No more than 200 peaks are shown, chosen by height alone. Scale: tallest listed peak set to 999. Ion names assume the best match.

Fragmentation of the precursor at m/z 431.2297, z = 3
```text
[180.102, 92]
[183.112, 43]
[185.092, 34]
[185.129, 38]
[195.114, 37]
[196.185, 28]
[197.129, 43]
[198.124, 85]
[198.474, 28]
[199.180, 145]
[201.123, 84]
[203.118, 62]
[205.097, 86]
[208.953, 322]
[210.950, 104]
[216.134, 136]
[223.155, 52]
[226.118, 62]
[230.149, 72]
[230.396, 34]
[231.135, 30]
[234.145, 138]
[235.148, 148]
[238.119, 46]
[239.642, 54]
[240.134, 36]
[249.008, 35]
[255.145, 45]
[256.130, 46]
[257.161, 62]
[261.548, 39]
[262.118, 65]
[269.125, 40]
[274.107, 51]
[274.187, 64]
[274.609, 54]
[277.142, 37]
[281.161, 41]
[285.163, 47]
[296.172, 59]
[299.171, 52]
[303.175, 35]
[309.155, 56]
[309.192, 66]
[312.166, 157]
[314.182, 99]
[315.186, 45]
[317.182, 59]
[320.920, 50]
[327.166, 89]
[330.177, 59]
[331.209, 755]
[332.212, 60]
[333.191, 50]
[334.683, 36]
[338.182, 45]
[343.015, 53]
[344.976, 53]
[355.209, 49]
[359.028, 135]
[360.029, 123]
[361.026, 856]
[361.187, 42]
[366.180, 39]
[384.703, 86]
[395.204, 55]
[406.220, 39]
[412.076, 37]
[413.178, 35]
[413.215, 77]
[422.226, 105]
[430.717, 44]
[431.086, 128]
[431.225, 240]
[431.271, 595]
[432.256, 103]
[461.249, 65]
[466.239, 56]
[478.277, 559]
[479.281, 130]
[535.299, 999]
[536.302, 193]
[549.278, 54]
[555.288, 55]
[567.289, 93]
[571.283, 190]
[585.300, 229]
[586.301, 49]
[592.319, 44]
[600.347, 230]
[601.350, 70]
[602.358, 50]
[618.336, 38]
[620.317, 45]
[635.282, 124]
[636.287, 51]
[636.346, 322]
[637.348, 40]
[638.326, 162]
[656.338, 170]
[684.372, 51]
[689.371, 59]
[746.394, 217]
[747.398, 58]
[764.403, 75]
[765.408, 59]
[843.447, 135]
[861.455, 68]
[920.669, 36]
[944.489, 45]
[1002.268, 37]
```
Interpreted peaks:
198.12	int. SK-H2O
205.10	int. GF
216.13	int. SK
226.12	int. PGA
230.15	int. KT
239.64	y(4)^2+
256.13	b(6)-NH3^2+
257.16	y(2)-NH3
262.12	int. GFG
274.19	y(2)
299.17	int. SKT-H2O
312.17	b(4)-H2O
314.18	y(3)-NH3
315.19	y(3)-NH3 13C
317.18	int. SKT
327.17	int. TPGA
330.18	b(4)
331.21	y(3)
332.21	y(3) 13C
361.19	int. GFGV
413.22	b(5)-H2O
422.23	y(9)-H2O^2+
461.25	y(4)-NH3
478.28	y(4)
479.28	y(4) 13C
535.30	y(5)
536.30	y(5) 13C
567.29	b(7)-H2O
585.30	b(7)
586.30	b(7) 13C
618.34	y(6)-H2O
636.35	y(6)
637.35	y(6) 13C
638.33	b(8)-H2O
656.34	b(8)
689.37	y(7)-H2O
746.39	y(8)-H2O
747.40	y(8)-H2O 13C
764.40	y(8)
765.41	y(8) 13C
843.45	y(9)-H2O
861.46	y(9)
944.49	y(10)-H2O
Best match: GGSKTPGATGFGVR
Match probability: 0.99
Modifications: none | Elemental formula: C55H90N18O18 | Monoisotopic mass: 1290.6680 Da | Share of listed intensity explained: 50% | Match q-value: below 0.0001 | Order taken from the database: G1-K4, V13-R14

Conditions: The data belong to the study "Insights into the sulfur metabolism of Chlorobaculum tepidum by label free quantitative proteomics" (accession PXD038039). Organism(s): Chlorobaculum tepidum TLS. Experimental condition: material: whole cell lysate; time: 40 hours post incubation. The protease used was trypsin. Fragmentation by HCD.